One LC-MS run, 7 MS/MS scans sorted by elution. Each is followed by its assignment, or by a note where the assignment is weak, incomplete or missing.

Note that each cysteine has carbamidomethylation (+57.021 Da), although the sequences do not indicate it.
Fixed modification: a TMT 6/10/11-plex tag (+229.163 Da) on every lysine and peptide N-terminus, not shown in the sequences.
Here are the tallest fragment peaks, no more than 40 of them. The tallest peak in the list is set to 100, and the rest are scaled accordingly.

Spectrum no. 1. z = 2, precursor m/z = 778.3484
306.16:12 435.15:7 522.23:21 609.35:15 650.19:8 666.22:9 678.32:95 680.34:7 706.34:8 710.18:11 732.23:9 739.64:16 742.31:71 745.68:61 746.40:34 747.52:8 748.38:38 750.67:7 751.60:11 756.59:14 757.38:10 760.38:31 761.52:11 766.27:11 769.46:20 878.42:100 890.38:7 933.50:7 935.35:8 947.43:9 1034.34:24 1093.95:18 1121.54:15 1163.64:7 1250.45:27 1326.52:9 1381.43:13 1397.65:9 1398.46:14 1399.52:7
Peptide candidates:
- YESGPDGGEEMR (prob. 99%)
Matched peaks: b(6) = 878.42; y(6) = 678.32; b(10) = 1250.45; y(10) = 1034.34; b(2) = 522.23; prec-H2O 2+ = 769.46; b(9) = 1121.54; b(3) = 609.35; b(11) = 1381.43; y(2) = 306.16; y(9) = 947.43; b(4) = 666.22; b(7) = 935.35; y(11) = 1163.64; y(8) = 890.38; y(3) = 435.15

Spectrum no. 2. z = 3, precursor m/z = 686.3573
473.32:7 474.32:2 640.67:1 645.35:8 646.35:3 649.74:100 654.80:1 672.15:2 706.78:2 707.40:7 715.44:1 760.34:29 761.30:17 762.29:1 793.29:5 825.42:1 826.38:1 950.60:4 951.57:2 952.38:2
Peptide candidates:
- GGEGDDPAREELEPK (prob. 90%)
Matched peaks: y(9) 2+ = 649.74; b(6) = 760.34; b(6) isotope = 761.30; b(5) = 645.35; b(5) isotope = 646.35; y(4) = 715.44

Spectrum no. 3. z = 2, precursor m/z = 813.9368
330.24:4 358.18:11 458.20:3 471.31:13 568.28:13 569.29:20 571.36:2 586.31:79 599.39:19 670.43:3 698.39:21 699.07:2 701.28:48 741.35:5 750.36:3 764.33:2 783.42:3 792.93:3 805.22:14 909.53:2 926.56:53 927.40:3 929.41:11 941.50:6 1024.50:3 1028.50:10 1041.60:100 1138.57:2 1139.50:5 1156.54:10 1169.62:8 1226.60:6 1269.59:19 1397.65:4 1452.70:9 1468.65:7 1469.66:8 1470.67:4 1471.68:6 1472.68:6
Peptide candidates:
- QLQVLDDQGPER (prob. 99%)
Matched peaks: b(7) = 1041.60; y(5) = 586.31; b(6) = 926.56; y(6) = 701.28; b(4) = 698.39; y(5)-NH3 = 569.29; b(3) = 599.39; y(11) = 1269.59; prec-H2O 2+ = 805.22; y(5)-H2O = 568.28; b(2) = 471.31; y(8) = 929.41; b(1) = 358.18; y(9) = 1028.50; y(10) = 1156.54; b(11) = 1452.70; b(8) = 1169.62; b(9) = 1226.60; y(10)-NH3 = 1139.50; a(1) = 330.24; y(4) = 458.20; a(5) = 783.42; b(7)-NH3 = 1024.50; a(4) = 670.43; b(6) isotope = 927.40; a(3) = 571.36; b(6)-NH3 = 909.53; y(10)-H2O = 1138.57

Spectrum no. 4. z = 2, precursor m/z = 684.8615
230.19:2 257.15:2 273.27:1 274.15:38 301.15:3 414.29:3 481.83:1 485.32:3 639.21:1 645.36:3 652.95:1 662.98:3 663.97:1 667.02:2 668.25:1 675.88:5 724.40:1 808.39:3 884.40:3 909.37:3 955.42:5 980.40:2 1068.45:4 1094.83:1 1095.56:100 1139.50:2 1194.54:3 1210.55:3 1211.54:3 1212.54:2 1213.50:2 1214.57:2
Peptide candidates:
- ALACYTADVR (prob. 99%)
Matched peaks: b(8) = 1095.56; y(2) = 274.15; prec-H2O 2+ = 675.88; y(8) = 955.42; y(9) = 1068.45; b(3) = 485.32; b(1) = 301.15; b(6) = 909.37; b(2) = 414.29; b(5) = 808.39; b(4) = 645.36; y(7) = 884.40; b(9) = 1194.54; b(7) = 980.40; y(2)-NH3 = 257.15

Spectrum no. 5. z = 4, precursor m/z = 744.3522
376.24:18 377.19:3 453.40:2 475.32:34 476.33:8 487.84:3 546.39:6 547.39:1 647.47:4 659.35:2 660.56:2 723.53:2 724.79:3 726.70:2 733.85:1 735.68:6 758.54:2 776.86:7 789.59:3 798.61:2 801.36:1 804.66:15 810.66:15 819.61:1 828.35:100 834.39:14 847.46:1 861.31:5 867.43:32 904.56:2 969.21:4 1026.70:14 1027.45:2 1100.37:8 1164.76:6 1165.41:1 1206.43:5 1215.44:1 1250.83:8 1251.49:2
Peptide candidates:
- NRPDYVSEEEEDDEDFETAVK (prob. 99%)
Matched peaks: y(12) 2+ = 828.35; y(2) = 475.32; y(1) = 376.24; b(15) 2+ = 1026.70; y(2) isotope = 476.33; b(19) 2+ = 1250.83; b(17) 2+ = 1164.76; y(3) = 546.39; y(4) = 647.47; b(14) 2+ = 969.21; y(1) isotope = 377.19; b(11) 2+ = 789.59; b(10) 2+ = 724.79; b(6) 2+ = 487.84; b(9) 2+ = 660.56; y(3) isotope = 547.39

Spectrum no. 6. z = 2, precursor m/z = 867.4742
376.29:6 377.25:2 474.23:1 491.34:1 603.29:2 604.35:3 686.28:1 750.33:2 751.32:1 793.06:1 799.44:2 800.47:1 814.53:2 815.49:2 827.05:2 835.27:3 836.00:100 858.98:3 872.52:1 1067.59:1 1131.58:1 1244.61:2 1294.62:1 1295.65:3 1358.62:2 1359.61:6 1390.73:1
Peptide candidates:
- DEEM(+15.99)IGPIIDK (prob. 90%)
Matched peaks: y(1) = 376.29; y(3) = 604.35; a(5) = 835.27; y(5) = 814.53; b(4) = 750.33; b(3) = 603.29; y(1) isotope = 377.25; y(2) = 491.34; b(4) isotope = 751.32

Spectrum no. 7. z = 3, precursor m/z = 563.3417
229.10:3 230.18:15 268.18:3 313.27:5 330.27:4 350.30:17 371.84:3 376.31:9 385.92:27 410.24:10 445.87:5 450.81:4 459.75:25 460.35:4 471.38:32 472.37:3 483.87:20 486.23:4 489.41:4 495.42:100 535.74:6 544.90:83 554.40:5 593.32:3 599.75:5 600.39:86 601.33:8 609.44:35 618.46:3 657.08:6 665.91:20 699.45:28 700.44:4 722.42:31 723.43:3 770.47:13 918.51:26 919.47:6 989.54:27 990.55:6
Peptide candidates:
- QLQEFIPNIK (prob. 80%)
Matched peaks: b(8) 2+ = 600.39; y(8) 2+ = 609.44; b(2) or y(2)-H2O = 471.38; y(9) 2+ = 665.91; y(1) = 376.31; a(1) = 330.27; y(2) = 489.41

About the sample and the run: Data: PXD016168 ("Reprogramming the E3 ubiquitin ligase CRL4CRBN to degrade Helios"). The sample under study is from Homo sapiens. Proteins were digested with trypsin. Spectra were recorded on Orbitrap Fusion Lumos using CID fragmentation. Low-resolution MS/MS; allow 0.5 m/z on fragment masses.